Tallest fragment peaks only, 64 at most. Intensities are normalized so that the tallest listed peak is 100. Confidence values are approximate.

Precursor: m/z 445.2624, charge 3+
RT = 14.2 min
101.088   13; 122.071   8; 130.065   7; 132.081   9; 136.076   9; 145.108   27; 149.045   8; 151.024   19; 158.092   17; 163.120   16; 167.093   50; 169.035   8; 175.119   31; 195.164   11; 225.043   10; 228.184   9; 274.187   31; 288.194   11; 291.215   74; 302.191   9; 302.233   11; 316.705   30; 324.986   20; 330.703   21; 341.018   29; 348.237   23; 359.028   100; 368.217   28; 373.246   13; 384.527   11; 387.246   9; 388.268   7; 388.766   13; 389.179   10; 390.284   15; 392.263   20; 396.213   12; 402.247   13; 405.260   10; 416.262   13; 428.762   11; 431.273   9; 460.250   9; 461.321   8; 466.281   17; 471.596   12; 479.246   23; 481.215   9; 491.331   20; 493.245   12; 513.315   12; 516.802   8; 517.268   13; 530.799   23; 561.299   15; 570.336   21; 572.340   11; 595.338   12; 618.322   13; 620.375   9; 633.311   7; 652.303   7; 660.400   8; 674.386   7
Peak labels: 175.119 (y1 +R); 274.187 (y2 +V); 460.250 (y4 +GE); 561.299 (y5 +T); 674.386 (y6 +I); 660.400 (b3 +(itraq4)-K(itraq4)GE(cam)); 330.703 (b3 2+); 387.246 (b4 2+ +I); 466.281 (b6 2+ +TG); 530.799 (b7 2+ +E); 158.092 (y1-NH3); 428.762 (b5-H2O 2+)
Best match: (itraq4)-K(itraq4)GE(cam)ITGEVR (confidence 35%); (itraq4)-K(itraq4)GE(cam)LTGEVR (confidence 35%)
Measured neutral mass: 1332.765 Da

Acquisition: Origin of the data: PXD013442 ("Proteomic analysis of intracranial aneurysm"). Organism of origin: Homo sapiens. Sample details: material: brain vessel tissue; groups in itraq mix: control and three intracranial aneurysm subgroups (pooled). The protease here was trypsin. The instrument in this experiment was LTQ Orbitrap; ions were fragmented by HCD.